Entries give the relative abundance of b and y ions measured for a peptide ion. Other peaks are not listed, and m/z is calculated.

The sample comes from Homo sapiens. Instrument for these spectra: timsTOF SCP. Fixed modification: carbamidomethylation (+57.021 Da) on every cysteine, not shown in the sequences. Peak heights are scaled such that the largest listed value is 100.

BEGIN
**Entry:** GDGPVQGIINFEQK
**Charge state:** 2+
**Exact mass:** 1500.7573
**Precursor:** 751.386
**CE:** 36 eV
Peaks
> 275.171 <37> (y2)
> 327.130 <17> (b4)
> 404.214 <21> (y3)
> 426.198 <73> (b5)
> 551.282 <48> (y4)
> 554.257 <38> (b6)
> 611.278 <49> (b7)
> 665.325 <53> (y5)
> 724.362 <52> (b8)
> 778.409 <69> (y6)
> 837.446 <51> (b9)
> 891.493 <27> (y7)
> 948.515 <100> (y8)
> 951.489 <18> (b10)
> 1076.573 <25> (y9)
> 1098.558 <24> (b11)
> 1175.642 <12> (y10)
> 1227.600 <13> (b12)
> 1355.659 <7> (b13)
END

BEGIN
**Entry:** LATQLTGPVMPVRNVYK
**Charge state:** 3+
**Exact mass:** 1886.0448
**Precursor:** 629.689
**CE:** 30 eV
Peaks
> 414.235 <69> (b4)
> 527.319 <84> (b5)
> 630.350 <95> (y11++)
> 680.874 <100> (y12++)
> 875.510 <9> (y7)
> 887.488 <83> (y16++)
END

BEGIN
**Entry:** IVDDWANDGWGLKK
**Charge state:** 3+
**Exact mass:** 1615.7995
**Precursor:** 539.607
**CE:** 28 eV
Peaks
> 275.208 <56> (y2)
> 316.200 <69> (y5++)
> 328.187 <47> (b3)
> 443.214 <45> (b4)
> 445.313 <31> (y4)
> 459.246 <46> (y8++)
> 494.764 <39> (y9++)
> 587.804 <65> (y10++)
> 629.293 <33> (b5)
> 631.393 <17> (y5)
> 645.317 <57> (y11++)
> 688.414 <59> (y6)
> 700.330 <65> (b6)
> 702.831 <84> (y12++)
> 752.365 <100> (y13++)
> 803.441 <36> (y7)
> 917.484 <100> (y8)
> 988.521 <67> (y9)
> 1174.600 <29> (y10)
END

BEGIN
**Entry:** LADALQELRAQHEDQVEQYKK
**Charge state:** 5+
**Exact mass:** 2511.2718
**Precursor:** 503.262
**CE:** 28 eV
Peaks
> 275.208 <26> (y2)
> 300.155 <57> (b3)
> 438.271 <24> (y3)
> 461.753 <42> (y7++)
> 566.330 <28> (y4)
> 695.372 <26> (y5)
> 738.384 <100> (b13++)
> 794.441 <36> (y6)
> 886.458 <38> (y14++)
> 950.979 <35> (y15++)
> 1015.008 <36> (y16++)
> 1037.526 <19> (y8)
> 1166.569 <4> (y9)
END

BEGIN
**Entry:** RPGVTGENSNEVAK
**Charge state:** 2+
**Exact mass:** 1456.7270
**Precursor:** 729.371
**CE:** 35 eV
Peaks
> 317.218 <64> (y3)
> 410.251 <63> (b4)
> 446.261 <50> (y4)
> 568.320 <100> (b6)
> 697.363 <35> (b7)
> 811.406 <54> (b8)
> 898.438 <33> (b9)
> 1141.523 <65> (b11)
> 1240.592 <53> (b12)
END

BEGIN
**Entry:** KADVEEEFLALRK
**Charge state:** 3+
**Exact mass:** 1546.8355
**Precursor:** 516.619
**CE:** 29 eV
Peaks
> 244.171 <2> (y4++)
> 300.713 <9> (y5++)
> 303.214 <5> (y2)
> 315.166 <4> (b3)
> 336.664 <5> (b6++)
> 374.247 <10> (y6++)
> 401.185 <4> (b7++)
> 414.235 <13> (b4)
> 416.298 <13> (y3)
> 438.769 <6> (y7++)
> 487.335 <100> (y4)
> 503.290 <9> (y8++)
> 531.261 <1> (b9++)
> 543.277 <7> (b5)
> 567.811 <11> (y9++)
> 600.419 <53> (y5)
> 617.346 <4> (y10++)
> 672.320 <30> (b6)
> 674.859 <4> (y11++)
> 701.372 <6> (b12++)
> 710.378 <16> (y12++)
> 747.488 <20> (y6)
> 801.362 <40> (b7)
> 876.530 <6> (y7)
> 948.431 <12> (b8)
> 1005.573 <5> (y8)
> 1061.515 <4> (b9)
> 1132.552 <2> (b10)
> 1134.615 <2> (y9)
END